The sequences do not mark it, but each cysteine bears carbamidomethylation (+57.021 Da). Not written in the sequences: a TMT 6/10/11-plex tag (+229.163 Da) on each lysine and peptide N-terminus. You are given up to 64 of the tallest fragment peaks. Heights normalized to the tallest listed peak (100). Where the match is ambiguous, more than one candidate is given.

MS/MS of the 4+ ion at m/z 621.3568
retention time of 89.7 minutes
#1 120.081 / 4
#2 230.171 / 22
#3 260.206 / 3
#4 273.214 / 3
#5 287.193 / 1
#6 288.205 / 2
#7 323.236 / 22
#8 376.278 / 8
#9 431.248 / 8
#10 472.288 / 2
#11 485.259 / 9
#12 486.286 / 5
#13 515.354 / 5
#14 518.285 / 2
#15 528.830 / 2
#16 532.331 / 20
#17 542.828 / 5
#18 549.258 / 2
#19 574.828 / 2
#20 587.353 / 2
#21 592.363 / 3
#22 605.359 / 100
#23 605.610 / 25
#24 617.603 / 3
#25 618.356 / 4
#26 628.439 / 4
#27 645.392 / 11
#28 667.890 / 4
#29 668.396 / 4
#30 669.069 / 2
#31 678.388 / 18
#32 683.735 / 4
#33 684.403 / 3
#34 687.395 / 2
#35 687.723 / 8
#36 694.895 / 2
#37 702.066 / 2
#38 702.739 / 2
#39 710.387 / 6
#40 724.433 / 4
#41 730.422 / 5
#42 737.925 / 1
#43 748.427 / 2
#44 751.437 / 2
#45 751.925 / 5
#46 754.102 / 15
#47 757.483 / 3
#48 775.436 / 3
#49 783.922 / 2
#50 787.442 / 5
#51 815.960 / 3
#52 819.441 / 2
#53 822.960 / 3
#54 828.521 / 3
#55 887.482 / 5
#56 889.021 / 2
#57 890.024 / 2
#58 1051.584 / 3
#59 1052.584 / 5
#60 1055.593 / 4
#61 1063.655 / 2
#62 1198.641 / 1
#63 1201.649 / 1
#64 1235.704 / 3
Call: GM[Oxidation]DKELVGDFAAEIRK (0.99)
Modified residues: oxidation on M2; Formula: C101[13C]12H187N24[15N]3O32S; Calculated monoisotopic mass: 2481.3870 Da; Intensity explained: 66%; Organism: Desulfitobacterium hafniense; Order not shown by the fragments: K4-E5, G8-D9, A12-E13, I14-R15
Assigned peaks:
605.359  p-CH4SO(4+)
605.610  p-CH4SO(4+) iso1
323.236  y3(2+)
230.171  cleaved tag
532.331  y7(2+)
645.392  y13(3+)
485.259  b3-CH4SO
376.278  y1
710.387  b9(2+)
515.354  y2-NH3
120.081  immonium F
628.439  y3-NH3
683.735  y14(3+)
618.356  y9(2+)
668.396  y10(2+) iso1
667.890  y10(2+)
724.433  y11(2+)
757.483  y4-NH3
1235.704  y9
828.521  y5-NH3
518.285  b5(2+)
574.828  b6(2+)
783.922  b10(2+)
549.258  b3
1063.655  y7
819.441  b11(2+)
287.193  b1

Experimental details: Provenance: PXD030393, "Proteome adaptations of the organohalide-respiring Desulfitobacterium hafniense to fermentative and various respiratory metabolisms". This one is from Desulfitobacterium hafniense DCB-2. The sample: strain: DCB-2; material: cells; extract: OFF-Gel peptide fraction; fraction: 03. enzyme=trypsin. Measured on Orbitrap Fusion Lumos (HCD).